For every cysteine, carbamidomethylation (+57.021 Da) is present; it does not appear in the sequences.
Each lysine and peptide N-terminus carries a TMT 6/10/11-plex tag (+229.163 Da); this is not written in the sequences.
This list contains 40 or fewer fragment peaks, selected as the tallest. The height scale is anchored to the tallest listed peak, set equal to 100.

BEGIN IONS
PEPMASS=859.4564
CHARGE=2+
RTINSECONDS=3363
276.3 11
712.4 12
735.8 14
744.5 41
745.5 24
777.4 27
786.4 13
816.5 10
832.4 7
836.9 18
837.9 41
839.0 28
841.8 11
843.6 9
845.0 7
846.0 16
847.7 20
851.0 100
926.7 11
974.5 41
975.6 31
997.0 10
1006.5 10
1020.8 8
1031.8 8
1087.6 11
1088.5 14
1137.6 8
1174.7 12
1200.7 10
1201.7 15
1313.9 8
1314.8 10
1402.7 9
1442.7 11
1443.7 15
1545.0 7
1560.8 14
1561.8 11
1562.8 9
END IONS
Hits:
1) STYMFDLLLETR, near certain, 99%
PTMs: only the fixed ones | Formula: C75[13C]4H125N16[15N]O23S | Organism: Homo sapiens
Labelled peaks:
mz,ion
276.3,y2
744.5,y6
1006.5,y8
1137.6,y9
712.4,b4
974.5,b6
1087.6,b7
1200.7,b8
1313.9,b9
1442.7,b10
745.5,y6 M+1
975.6,b6 M+1

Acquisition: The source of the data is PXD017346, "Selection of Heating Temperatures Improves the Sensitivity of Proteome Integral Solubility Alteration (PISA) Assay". Organism of origin: Homo sapiens. Lysates reduced (TCEP), alkylated (iodoacetamide), SP3 on-bead Lys-C/trypsin digestion, TMT labelling, pooling, high-pH reversed-phase fractionation into 24 fractions; LC-MS/MS with FAIMS on Orbitrap Fusion. Sample details: material: cell line lysate. The proteins were cleaved with trypsin. For these measurements the instrument was Orbitrap Fusion and fragmentation was done by CID. Fragment tolerance: 0.5 m/z.